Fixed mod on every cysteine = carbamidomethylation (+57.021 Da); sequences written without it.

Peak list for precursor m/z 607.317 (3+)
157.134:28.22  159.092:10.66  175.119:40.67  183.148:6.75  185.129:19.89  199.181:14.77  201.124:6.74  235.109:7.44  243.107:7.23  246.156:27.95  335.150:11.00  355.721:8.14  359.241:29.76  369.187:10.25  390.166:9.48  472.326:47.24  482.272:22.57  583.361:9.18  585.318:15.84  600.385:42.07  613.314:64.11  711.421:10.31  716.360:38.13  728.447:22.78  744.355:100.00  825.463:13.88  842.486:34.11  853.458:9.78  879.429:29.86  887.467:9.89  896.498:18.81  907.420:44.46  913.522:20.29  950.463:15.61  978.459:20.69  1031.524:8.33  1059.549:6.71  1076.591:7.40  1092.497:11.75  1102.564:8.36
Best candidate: [+26.0157]-RGEIMMYANQQLLAR, probability 0.80; else anything else, probability 0.20
Peak annotations:
m/z 175.119: y1
m/z 246.156: y2
m/z 359.241: y3
m/z 472.326: y4
m/z 600.385: y5
m/z 728.447: y6
m/z 842.486: y7
m/z 913.522: y8
m/z 1076.591: y9
m/z 369.187: b3
m/z 482.272: b4
m/z 613.314: b5
m/z 744.355: b6
m/z 907.420: b7
m/z 978.459: b8
m/z 1092.497: b9
m/z 583.361: y5-NH3
m/z 711.421: y6-NH3
m/z 825.463: y7-NH3
m/z 896.498: y8-NH3
m/z 585.318: a5
m/z 716.360: a6
m/z 879.429: a7
m/z 950.463: a8
m/z 157.134: internal LA-CO
m/z 185.129: internal LA
m/z 235.109: internal YA
m/z 243.107: internal NQ

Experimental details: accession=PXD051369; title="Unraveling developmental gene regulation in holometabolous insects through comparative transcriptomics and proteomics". The biological material was derived from Bombyx mori. Recorded for this sample: material: whole animal; time: pupa, day 3 post-pupation; stage: pupa. Protease used: trypsin. The instrument in this experiment was Orbitrap Exploris 480; ions were fragmented by HCD.